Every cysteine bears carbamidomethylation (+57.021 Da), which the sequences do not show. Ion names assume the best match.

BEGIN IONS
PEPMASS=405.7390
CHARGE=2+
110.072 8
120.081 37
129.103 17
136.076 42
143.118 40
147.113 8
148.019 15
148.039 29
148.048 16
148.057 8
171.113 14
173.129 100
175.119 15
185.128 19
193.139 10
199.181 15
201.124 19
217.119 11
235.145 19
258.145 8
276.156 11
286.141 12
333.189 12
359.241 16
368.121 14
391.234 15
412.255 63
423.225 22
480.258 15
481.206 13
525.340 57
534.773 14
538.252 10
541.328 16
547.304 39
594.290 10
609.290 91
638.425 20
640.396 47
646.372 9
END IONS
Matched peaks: 185.13: y1; 412.26: y3; 525.34: y4; 638.43: y5; 286.14: b3; 258.15: a3
Ranking:
1) GDLLLNR[+10.0083], probability 98%
Mods: a heavy SILAC label on R7
Formula: C28[13C]6H61N7[15N]4O11
Precursor mass error: -0.0 ppm
Precursor neutral mass: 809.463 Da
Stretches of unproven order: G1-D2, L5-N6

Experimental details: Organism(s): Homo sapiens. Conditions of this sample: strain: Jurkat T cells with heavy-labelled Raji B cells; material: PD-1-OST affinity-purified complexes from cell lysate; extract: Strep-Tactin affinity purification. The protease here was trypsin. What were the spectra measured on? Orbitrap Fusion Lumos. These are deconvoluted peaks, so an ion of higher charge, the precursor included, can appear at its 1+ m/z.